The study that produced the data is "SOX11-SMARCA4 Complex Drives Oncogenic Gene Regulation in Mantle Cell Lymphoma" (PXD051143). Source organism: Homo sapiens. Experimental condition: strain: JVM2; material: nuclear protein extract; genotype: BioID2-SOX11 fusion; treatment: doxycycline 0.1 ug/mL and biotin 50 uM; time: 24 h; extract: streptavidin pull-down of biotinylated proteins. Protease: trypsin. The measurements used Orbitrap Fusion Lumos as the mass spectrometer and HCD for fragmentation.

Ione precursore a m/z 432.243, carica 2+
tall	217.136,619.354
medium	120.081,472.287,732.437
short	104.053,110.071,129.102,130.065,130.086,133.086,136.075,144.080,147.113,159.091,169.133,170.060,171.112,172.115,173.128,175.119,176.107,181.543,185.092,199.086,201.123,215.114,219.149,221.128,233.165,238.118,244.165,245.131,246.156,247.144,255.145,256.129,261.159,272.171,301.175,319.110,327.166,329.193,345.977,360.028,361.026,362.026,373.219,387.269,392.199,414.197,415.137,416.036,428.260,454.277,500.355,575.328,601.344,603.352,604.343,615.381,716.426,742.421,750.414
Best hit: MLFVTPR (99%)
PTMs: none
Molecular formula: C40H66N10O9S
Calculated monoisotopic mass: 862.4735 Da
Intensity explained: 69%
Bond coverage: 6 of 6
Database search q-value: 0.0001
Source protein: KAT8 regulatory NSL complex subunit 3 (KANSL3, Q9P2N6)
Species: Homo sapiens
Neutral mass: 862.471 Da
Interpreted peaks: 104.053 imm. M, 120.081 imm. F, 173.128 int VT-CO, 175.119 y1+, 201.123 int VT, 217.136 a2+, 219.149 int FV-CO, 233.165 int LF-CO, 245.131 b2+, 247.144 int FV, 255.145 y2-NH3+, 261.159 int LF, 272.171 y2+, 301.175 y5-H2O++, 373.219 y3+, 392.199 b3+, 454.277 y4-H2O+, 472.287 y4+, 601.344 y5-H2O+, 619.354 y5+, 732.437 y6+